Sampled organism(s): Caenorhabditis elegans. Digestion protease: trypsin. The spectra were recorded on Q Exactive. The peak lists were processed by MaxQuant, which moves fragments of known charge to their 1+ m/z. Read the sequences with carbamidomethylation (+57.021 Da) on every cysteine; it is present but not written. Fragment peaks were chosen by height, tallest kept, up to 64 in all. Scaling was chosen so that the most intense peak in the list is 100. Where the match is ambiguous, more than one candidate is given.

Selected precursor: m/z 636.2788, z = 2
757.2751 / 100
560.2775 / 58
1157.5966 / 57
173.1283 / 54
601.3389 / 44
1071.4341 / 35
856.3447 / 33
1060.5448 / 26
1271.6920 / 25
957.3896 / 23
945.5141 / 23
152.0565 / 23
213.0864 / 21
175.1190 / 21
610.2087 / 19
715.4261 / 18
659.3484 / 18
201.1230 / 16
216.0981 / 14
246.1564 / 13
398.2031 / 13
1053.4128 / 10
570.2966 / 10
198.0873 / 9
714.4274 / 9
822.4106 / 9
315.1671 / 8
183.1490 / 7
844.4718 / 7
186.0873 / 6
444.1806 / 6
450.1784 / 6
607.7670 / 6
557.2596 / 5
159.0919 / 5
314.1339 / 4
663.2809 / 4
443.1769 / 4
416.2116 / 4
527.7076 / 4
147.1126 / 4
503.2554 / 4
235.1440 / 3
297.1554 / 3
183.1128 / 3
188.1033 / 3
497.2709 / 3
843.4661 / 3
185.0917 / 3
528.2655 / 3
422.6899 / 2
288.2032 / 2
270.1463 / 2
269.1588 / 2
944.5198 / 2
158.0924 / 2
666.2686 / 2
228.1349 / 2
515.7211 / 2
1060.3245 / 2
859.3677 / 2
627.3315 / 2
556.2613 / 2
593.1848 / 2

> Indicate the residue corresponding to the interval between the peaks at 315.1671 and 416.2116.
The separation is 101.0445, consistent with threonine (T) at residue mass 101.0477.

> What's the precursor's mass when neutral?
Mass (neutral) 1270.543 Da, computed as (m/z − 1.00728) × 2.

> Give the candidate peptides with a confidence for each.
- SLNTVFCCDR (99%)

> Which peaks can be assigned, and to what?
158.0924 is y1-NH3; 173.1283 is a2; 175.1190 is y1; 183.1128 is b2-H2O; 188.1033 is internal NT-CO; 198.0873 is internal NT-H2O; 201.1230 is b2; 216.0981 is internal NT; 228.1349 is internal LN; 297.1554 is b3-H2O; 315.1671 is b3; 398.2031 is b4-H2O; 416.2116 is b4; 450.1784 is y3; 497.2709 is b5-H2O; 527.7076 is y8-NH3++; 593.1848 is y4-NH3; 610.2087 is y4; 757.2751 is y5; 856.3447 is y6; 957.3896 is y7; 1053.4128 is y8-H2O; 1071.4341 is y8